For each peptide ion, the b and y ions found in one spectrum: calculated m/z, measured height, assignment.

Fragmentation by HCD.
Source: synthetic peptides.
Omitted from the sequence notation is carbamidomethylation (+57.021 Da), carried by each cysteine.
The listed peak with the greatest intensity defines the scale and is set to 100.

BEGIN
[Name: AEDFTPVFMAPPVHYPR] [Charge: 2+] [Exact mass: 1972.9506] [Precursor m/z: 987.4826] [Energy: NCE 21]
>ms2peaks
1702.793/10 [b15]
1539.730/7 [b14]
1511.783/7 [y13]
1410.735/77 [y12]
1214.614/29 [y10]
1109.497/35 [b10]
1067.546/33 [y9]
1038.460/16 [b9]
936.505/42 [y8]
907.420/11 [b8]
887.443/12 [y15 2+]
865.468/100 [y7]
829.929/20 [y14 2+]
768.415/4 [y6]
760.351/11 [b7]
756.395/16 [y13 2+]
705.871/82 [y12 2+]
572.294/9 [y4]
564.230/30 [b5]
435.235/11 [y3]
316.114/6 [b3]
272.172/15 [y2]
END

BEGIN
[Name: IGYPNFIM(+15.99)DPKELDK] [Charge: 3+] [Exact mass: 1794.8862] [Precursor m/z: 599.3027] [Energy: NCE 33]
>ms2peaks
1462.725/2 [y12]
1365.672/4 [y11]
1251.629/10 [y10]
1104.561/13 [y9]
991.477/21 [y8]
844.441/10 [y7]
841.908/5 [y14 2+]
813.398/5 [y13 2+]
731.866/100 [y12 2+]
729.414/77 [y6]
692.340/4 [b6]
683.340/21 [y11 2+]
632.361/6 [y5]
626.318/21 [y10 2+]
552.784/12 [y9 2+]
545.272/2 [b5]
504.266/15 [y4]
496.242/8 [y8 2+]
431.229/2 [b4]
375.224/18 [y3]
365.211/75 [y6 2+]
334.176/12 [b3]
262.140/20 [y2]
171.113/28 [b2]
147.113/28 [y1]
END

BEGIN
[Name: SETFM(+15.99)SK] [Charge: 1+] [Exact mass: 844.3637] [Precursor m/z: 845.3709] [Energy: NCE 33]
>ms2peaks
758.339/4 [y6]
629.296/51 [y5]
612.233/14 [b5]
528.249/39 [y4]
465.198/35 [b4]
381.180/100 [y3]
318.130/90 [b3]
234.145/52 [y2]
217.082/53 [b2]
147.113/17 [y1]
END

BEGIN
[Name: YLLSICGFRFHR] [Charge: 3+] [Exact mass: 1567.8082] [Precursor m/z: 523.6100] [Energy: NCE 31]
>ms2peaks
703.380/16 [y11 2+]
646.838/100 [y10 2+]
590.296/33 [y9 2+]
546.780/5 [y8 2+]
490.238/3 [y7 2+]
459.246/1 [y3]
277.155/13 [b2]
175.119/7 [y1]
END

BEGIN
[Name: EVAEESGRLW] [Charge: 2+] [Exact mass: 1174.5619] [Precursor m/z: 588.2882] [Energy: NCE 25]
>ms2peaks
971.479/10 [b9]
947.458/100 [y8]
876.421/44 [y7]
858.395/12 [b8]
747.378/76 [y6]
618.336/68 [y5]
558.241/2 [b5]
531.304/24 [y4]
523.767/4 [y9 2+]
474.233/11 [y8 2+]
438.714/2 [y7 2+]
429.198/7 [b4]
318.181/7 [y2]
300.155/9 [b3]
229.118/35 [b2]
205.097/20 [y1]
END

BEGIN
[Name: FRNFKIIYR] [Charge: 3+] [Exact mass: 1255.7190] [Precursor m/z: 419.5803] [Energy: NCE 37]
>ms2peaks
693.383/39 [b5]
692.445/6 [y5]
565.288/19 [b4]
564.350/81 [y4]
451.266/100 [y3]
418.220/52 [b3]
403.737/8 [b6 2+]
338.182/45 [y2]
304.177/23 [b2]
175.119/71 [y1]
END